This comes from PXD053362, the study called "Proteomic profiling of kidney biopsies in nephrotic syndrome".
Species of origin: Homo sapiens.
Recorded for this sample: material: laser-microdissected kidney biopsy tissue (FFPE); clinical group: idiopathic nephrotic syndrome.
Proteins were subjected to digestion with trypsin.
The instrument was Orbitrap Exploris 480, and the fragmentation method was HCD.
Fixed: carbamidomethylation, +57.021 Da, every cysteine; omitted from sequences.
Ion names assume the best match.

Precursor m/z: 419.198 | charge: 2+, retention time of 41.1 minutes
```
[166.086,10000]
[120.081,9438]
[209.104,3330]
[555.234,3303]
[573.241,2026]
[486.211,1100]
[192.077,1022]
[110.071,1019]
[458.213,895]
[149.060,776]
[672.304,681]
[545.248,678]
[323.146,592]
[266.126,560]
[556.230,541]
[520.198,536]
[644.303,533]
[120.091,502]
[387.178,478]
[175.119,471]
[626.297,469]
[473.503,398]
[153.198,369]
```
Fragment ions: {"y1": 166.086, "b2": 209.104, "b3": 266.126, "b4": 323.146, "b5": 486.211, "b6": 573.241, "b7": 672.304, "b6-H2O": 555.234, "a5": 458.213, "a6": 545.248, "imm(H)": 110.071, "imm(F)": 120.081}
Match: AHGGYSVF (confidence 99%)
Modifications: none | Elemental formula: C39H52N10O11 | Bond coverage: 6 of 7 | Protein's organism: Homo sapiens | Cleavage: one end was not made by the enzyme | Order taken from the database: A1-H2